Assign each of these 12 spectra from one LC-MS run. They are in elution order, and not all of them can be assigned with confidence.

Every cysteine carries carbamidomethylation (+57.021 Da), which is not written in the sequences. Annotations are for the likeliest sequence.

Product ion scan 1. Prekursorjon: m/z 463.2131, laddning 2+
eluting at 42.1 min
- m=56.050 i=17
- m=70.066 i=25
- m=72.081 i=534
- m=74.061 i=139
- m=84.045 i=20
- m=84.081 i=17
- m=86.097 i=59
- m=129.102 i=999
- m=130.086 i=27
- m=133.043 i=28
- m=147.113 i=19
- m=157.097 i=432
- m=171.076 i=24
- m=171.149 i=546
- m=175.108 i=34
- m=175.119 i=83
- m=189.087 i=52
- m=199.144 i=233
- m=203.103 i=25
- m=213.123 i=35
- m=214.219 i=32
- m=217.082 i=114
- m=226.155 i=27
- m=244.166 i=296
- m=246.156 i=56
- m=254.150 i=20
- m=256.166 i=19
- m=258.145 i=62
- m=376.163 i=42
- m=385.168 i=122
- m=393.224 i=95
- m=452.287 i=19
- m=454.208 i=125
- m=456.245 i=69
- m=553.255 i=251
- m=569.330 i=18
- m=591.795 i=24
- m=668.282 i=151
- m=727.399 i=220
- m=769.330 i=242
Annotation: y1 +R = 175.119, y2 +A = 246.156, y3 +F = 393.224, y4 +C = 553.255, y5 +D = 668.282, y6 +T = 769.330, y6++ = 385.168, b2 +GV = 157.097, b3 +T = 258.145, y6-H2O++ = 376.163, a2 = 129.102, p-H2O++ = 454.208, TD-CO internal = 189.087, TD internal = 217.082, imm. V = 72.081, imm. T = 74.061, imm. C(cam) = 133.043
Top hit: GVTDCFAR
Est. probability: 99%

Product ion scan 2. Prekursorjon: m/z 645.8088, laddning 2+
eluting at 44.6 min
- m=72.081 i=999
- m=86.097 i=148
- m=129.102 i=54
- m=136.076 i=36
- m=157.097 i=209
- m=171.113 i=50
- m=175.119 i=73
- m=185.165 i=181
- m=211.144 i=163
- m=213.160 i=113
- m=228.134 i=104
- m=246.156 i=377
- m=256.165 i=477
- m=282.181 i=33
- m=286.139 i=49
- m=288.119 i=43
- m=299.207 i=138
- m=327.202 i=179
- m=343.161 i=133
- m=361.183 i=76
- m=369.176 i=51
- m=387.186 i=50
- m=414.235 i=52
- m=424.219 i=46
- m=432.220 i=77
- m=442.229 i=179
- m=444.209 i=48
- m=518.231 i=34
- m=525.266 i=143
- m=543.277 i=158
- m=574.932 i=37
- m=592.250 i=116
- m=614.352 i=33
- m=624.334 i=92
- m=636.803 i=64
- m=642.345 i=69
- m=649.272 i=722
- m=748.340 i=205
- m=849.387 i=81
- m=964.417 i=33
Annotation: y1 +R = 175.119, y2 +A = 246.156, y3 +D = 361.183, y4 +A = 432.220, y5 +C = 592.250, y6 +G = 649.272, y7 +V = 748.340, y8 +T = 849.387, y9 +D = 964.417, y10++ +A = 518.231, b2 +VG = 157.097, b3 +V = 256.165, b4 +A = 327.202, b5 +D = 442.229, b6 +T = 543.277, b7 +V = 642.345, b5-H2O = 424.219, b6-H2O = 525.266, b7-H2O = 624.334, a2 = 129.102, a4 = 299.207, a5 = 414.235, a7 = 614.352, p-H2O++ = 636.803, VA internal = 171.113, GVA internal = 228.134, VAD internal = 286.139, ADT internal = 288.119, GVAD internal = 343.161, VADT internal = 387.186, imm. V = 72.081
Top hit: VGVADTVGCADAR
Est. probability: 99%

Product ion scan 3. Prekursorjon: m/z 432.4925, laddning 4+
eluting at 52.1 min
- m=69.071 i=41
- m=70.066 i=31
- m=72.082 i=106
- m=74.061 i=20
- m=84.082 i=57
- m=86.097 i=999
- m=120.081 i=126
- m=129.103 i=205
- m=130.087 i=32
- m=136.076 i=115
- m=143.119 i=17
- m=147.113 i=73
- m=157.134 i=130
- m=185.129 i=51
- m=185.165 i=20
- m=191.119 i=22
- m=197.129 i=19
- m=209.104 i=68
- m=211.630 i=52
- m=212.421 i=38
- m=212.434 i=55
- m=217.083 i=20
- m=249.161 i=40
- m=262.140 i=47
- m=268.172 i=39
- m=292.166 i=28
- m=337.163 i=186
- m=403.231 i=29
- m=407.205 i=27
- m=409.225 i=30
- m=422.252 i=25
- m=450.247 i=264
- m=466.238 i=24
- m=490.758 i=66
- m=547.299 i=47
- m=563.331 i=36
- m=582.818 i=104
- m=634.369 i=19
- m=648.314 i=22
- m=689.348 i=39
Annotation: y1 +K = 147.113, y1++ = 74.061, y2 +D = 262.140, y6 = 689.348, y7++ +K = 409.225, y8++ +Y = 490.758, y9++ +L = 547.299, y10++ +A = 582.818, b2 +AH = 209.104, b3 +Q = 337.163, b4 +I = 450.247, b5 +I = 563.331, b6 +A = 634.369, y1-H2O = 129.103, y1-NH3 = 130.087, a4 = 422.252, IA-CO internal = 157.134, IA internal = 185.129, YK internal = 292.166, imm. K-NH3 = 84.082, imm. L/I = 86.097, imm. Y = 136.076
Top hit: AHQIIALYKEQGIDK
Est. probability: 99%

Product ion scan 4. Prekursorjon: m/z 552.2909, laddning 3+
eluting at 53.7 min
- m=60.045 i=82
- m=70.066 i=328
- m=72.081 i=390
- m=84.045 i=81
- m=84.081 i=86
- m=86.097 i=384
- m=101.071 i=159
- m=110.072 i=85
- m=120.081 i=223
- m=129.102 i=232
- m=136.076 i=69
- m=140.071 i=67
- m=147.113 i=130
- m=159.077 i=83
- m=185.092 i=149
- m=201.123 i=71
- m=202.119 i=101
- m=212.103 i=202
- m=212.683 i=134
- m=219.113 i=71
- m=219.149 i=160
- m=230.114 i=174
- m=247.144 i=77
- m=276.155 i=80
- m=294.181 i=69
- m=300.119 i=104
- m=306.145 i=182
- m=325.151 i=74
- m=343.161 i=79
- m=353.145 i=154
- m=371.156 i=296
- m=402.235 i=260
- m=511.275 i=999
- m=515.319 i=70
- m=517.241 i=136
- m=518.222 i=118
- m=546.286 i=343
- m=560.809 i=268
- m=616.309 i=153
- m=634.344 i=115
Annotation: y1 +K = 147.113, y4 +PTG = 402.235, y5 +L = 515.319, y10++ = 511.275, y11++ +V = 560.809, y12++ +F = 634.344, b2 +QT = 230.114, y1-H2O = 129.102, b2-H2O = 212.103, b3-NH3 = 300.119, b4-NH3 = 371.156, b5-H2O = 517.241, b5-NH3 = 518.222, b6-H2O = 616.309, a1 = 101.071, a2 = 202.119, p-H2O+++ = 546.286, SA internal = 159.077, AF internal = 219.113, FV-CO internal = 219.149, FV internal = 247.144, SAF internal = 306.145, imm. S = 60.045, imm. P = 70.066, imm. V = 72.081, imm. Q-NH3 = 84.045, imm. K-NH3 = 84.081, imm. L/I = 86.097, imm. H = 110.072, imm. F = 120.081
Top hit: QTSAFVPNASHLPTGK
Est. probability: 90%

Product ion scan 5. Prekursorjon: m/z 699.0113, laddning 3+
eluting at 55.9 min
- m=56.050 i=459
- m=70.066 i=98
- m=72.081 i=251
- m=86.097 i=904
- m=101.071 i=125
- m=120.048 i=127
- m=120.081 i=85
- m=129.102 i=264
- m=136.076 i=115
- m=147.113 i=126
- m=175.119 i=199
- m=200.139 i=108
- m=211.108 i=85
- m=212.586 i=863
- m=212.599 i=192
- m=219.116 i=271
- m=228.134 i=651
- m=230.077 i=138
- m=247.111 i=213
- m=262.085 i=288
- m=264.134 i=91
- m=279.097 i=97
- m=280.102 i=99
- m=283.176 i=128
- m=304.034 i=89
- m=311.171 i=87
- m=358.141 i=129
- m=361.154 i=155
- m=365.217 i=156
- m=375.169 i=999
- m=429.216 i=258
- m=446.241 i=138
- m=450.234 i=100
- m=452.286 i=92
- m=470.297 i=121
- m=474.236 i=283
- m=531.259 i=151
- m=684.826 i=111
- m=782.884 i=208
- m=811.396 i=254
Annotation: y1 +R = 175.119, y11++ = 684.826, y13++ +PV = 782.884, y14++ +G = 811.396, b2 +LN = 228.134, b3 +M[+15.9949] = 375.169, b4 +V = 474.236, b5 +G = 531.259, b2-NH3 = 211.108, b3-CH4SO = 311.171, b3-NH3 = 358.141, a2 = 200.139, a4 = 446.241, M[+15.9949]V-CO internal = 219.116, M[+15.9949]V internal = 247.111, NM[+15.9949] internal = 262.085, NM[+15.9949]V internal = 361.154, imm. P = 70.066, imm. V = 72.081, imm. L/I = 86.097, imm. Q = 101.071, imm. Y = 136.076
Top hit: LNM[+15.9949]VGPVAEQPHYSMLHR
Est. probability: 90%

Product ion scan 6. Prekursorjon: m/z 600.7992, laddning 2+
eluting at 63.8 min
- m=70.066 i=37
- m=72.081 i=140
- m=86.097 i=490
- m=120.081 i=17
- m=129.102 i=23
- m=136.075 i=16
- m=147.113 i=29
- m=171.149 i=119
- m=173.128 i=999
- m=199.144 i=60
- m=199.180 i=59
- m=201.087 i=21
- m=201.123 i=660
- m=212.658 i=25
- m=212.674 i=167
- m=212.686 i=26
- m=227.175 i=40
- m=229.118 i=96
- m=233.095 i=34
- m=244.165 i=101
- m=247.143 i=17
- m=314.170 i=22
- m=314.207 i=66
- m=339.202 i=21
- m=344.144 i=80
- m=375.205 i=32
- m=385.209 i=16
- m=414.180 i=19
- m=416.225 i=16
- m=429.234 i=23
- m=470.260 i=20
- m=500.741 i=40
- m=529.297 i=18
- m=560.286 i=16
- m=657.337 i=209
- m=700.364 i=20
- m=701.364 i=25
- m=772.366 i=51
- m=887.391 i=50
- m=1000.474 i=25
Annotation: y1 +K = 147.113, y2 +P = 244.165, y3 +M = 375.205, y5 +AN = 560.286, y6 +P = 657.337, y7 +D = 772.366, y8 +D = 887.391, y9 +I = 1000.474, y9++ = 500.741, b2 +SI = 201.123, b3 +I = 314.207, b4 +D = 429.234, y1-H2O = 129.102, a2 = 173.128, II-CO internal = 199.180, II internal = 227.175, ID internal = 229.118, IDD internal = 344.144, PANM internal = 414.180, imm. P = 70.066, imm. L/I = 86.097
Top hit: SIIDDPANMPK
Est. probability: 99%

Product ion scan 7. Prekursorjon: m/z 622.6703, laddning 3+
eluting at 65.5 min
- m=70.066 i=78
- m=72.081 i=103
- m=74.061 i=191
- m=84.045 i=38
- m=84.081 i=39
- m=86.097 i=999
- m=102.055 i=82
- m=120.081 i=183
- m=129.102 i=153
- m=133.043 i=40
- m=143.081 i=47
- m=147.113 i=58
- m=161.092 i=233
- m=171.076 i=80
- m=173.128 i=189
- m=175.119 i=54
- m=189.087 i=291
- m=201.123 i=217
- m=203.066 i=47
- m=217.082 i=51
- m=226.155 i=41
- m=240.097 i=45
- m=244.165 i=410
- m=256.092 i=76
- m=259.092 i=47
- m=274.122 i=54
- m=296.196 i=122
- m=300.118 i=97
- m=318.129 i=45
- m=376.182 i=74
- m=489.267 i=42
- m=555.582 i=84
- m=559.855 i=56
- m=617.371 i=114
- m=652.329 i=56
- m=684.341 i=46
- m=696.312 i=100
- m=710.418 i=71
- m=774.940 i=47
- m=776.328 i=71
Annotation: y1 +K = 147.113, y1++ = 74.061, y2 +P = 244.165, y11++ = 559.855, y12++ +D = 617.371, y14++ +SV = 710.418, y15++ +E = 774.940, b2 +TS = 189.087, b3 +E = 318.129, y1-H2O = 129.102, y2-H2O = 226.155, b2-H2O = 171.076, b3-H2O = 300.118, a2 = 161.092, AA internal = 143.081, SE internal = 217.082, EE internal = 259.092, imm. P = 70.066, imm. V = 72.081, imm. E-H2O = 84.045, imm. K-NH3 = 84.081, imm. L/I = 86.097, imm. E = 102.055
Top hit: TSEESVDAAGRPLPLVPK
Est. probability: 90%

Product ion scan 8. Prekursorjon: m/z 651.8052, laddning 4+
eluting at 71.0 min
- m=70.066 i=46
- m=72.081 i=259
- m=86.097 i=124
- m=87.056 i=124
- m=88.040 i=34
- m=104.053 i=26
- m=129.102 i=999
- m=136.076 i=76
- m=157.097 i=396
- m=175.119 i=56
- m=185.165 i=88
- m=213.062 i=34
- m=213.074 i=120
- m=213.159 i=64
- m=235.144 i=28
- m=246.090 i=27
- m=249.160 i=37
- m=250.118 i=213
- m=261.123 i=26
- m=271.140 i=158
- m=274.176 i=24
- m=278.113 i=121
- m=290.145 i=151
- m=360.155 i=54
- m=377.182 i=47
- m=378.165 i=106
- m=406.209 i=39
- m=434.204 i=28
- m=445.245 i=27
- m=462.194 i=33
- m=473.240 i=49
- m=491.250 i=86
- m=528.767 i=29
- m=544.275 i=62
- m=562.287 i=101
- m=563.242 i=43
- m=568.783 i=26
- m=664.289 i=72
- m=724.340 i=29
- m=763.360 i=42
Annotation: y1 +R = 175.119, y2 +D = 290.145, y4 +GD = 462.194, y5 +T = 563.242, y6 +T = 664.289, y7 +V = 763.360, y10++ +PYI = 568.783, y19+++ = 724.340, b2 +GV = 157.097, b3 +N = 271.140, b4 +Y = 434.204, a2 = 129.102, a4 = 406.209, IV-CO internal = 185.165, IV internal = 213.159, NY-CO internal = 250.118, PY internal = 261.123, NY internal = 278.113, VNY internal = 377.182, YVD internal = 378.165, imm. P = 70.066, imm. V = 72.081, imm. L/I = 86.097, imm. N = 87.056, imm. D = 88.040, imm. Y = 136.076
Top hit: GVNYVDYYHGGDKPYIVTTGDDR
Est. probability: 99%

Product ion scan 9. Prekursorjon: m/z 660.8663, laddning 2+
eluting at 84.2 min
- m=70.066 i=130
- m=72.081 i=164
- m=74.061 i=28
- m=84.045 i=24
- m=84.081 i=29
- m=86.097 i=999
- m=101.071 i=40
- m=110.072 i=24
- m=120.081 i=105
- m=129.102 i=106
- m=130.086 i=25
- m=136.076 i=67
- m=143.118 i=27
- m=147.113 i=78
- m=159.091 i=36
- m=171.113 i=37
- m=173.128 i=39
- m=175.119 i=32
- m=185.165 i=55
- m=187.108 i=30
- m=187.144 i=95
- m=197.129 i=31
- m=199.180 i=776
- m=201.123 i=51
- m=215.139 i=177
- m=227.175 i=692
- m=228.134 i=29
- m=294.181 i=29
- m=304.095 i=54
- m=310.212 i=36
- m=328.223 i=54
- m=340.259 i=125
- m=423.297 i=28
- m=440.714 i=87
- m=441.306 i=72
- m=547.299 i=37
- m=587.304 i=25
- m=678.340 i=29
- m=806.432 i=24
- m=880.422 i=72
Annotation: y1 +K = 147.113, y2 +F = 294.181, y7 = 880.422, y7++ = 440.714, b2 +II = 227.175, b3 +L = 340.259, b4 +T = 441.306, y1-H2O = 129.102, y1-NH3 = 130.086, b4-H2O = 423.297, a2 = 199.180, LT-CO internal = 187.144, LT-H2O internal = 197.129, LT internal = 215.139, ILT-H2O internal = 310.212, ILT internal = 328.223, imm. P = 70.066, imm. V = 72.081, imm. T = 74.061, imm. E-H2O = 84.045, imm. K-NH3 = 84.081, imm. L/I = 86.097, imm. F = 120.081
Top hit: IILTPNVM[+15.9949]EFK
Est. probability: 99%

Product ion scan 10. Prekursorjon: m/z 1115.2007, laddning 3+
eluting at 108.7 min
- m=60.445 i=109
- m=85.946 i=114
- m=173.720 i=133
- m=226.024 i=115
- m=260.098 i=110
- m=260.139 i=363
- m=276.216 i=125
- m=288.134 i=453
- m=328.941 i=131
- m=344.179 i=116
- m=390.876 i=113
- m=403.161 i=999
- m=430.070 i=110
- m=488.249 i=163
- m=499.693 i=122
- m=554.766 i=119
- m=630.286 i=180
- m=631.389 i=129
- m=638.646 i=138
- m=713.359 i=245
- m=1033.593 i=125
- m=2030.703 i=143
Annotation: b2 +TW = 288.134, b3 +D = 403.161, b5 +IN = 630.286, a2 = 260.139
Top hit: TWDINPGSGSVILHGTNFALDAGTGSDNNEGVK
Est. probability: 60%
Runners-up: something else (prob. 40%)

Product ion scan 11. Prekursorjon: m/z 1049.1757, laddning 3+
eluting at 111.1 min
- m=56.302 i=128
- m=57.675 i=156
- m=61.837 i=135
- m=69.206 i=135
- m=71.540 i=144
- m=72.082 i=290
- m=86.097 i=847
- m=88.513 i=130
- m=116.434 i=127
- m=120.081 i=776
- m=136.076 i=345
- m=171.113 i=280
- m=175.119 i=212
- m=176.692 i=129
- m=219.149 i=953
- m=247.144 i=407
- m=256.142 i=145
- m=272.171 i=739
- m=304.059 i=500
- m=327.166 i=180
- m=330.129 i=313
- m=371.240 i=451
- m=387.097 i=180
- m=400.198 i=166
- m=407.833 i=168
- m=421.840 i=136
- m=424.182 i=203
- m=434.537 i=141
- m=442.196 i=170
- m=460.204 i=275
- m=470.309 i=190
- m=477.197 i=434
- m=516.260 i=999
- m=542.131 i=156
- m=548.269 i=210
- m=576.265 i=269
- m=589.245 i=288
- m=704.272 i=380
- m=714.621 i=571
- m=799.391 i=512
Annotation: y1 +R = 175.119, y3 +PV = 371.240, y4 +V = 470.309, b2 +LG = 171.113, b5 +SSD = 460.204, b6 +E = 589.245, b7 +D = 704.272, b4-H2O = 327.166, b5-H2O = 442.196, imm. V = 72.082, imm. L/I = 86.097, imm. F = 120.081, imm. Y = 136.076
Top hit: LGSSDEDGGEAIFGGIDDSAYSGKLAYVPVR
Est. probability: 60%
Runners-up: something else (prob. 40%)
Likely interfering peptide: FVDDVLM[+15.9949]NGEGMKDIVECDYPWPM[+15.9949]PR, charge 3, m/z 1049.13; its peaks: b2 = 247.144, y2 = 272.171, b4 = 477.197, y4 = 516.260, b5 = 576.265, y6 = 799.391

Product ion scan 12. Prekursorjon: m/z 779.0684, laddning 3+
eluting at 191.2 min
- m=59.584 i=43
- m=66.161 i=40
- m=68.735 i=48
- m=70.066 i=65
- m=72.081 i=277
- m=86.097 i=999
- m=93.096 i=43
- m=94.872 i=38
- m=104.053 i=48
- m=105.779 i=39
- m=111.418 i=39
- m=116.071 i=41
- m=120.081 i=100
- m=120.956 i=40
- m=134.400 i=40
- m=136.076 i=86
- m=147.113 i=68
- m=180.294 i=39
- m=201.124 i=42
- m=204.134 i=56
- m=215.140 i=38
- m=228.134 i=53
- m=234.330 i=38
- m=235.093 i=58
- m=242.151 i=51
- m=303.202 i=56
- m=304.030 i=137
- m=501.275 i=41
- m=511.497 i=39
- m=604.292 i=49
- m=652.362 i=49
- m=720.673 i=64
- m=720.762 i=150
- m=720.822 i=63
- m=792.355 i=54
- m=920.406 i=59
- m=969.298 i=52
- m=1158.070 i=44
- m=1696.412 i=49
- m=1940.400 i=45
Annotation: y1 +K = 147.113, y2 +G = 204.134, y3 +V = 303.202, y6 +DGE = 604.292, y8 +GM = 792.355, y10 +GA = 920.406, b3 +LGA = 242.151, b7-H2O = 652.362, VT internal = 201.124, imm. V = 72.081, imm. L/I = 86.097, imm. M = 104.053, imm. Y = 136.076
Top hit: LGAEVTVVEYLGAIGAGMDGEVGK
Est. probability: 90%

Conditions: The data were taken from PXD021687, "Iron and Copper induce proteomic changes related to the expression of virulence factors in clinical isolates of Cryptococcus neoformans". The sample was prepared from Cryptococcus neoformans VNI. The study asks how combined iron and copper exposure changes the cytoplasmic proteome of two clinical isolates of Cryptococcus neoformans var. grubii VNI with high and low pathogenicity. Each isolate was grown in minimal medium with or without 50 µM iron plus 500 µM copper, in four biological replicates, and the conditions were compared by label-free quantitative proteomics. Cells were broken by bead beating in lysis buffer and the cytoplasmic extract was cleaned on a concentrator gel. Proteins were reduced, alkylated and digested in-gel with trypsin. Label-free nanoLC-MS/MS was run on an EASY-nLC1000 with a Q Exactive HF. Experimental condition: strain: clinical isolate 2807 (VNI); material: cytoplasmic protein extract of yeast cells; medium: minimal medium. The proteins had been digested by trypsin. The instrument in this experiment was Q Exactive HF.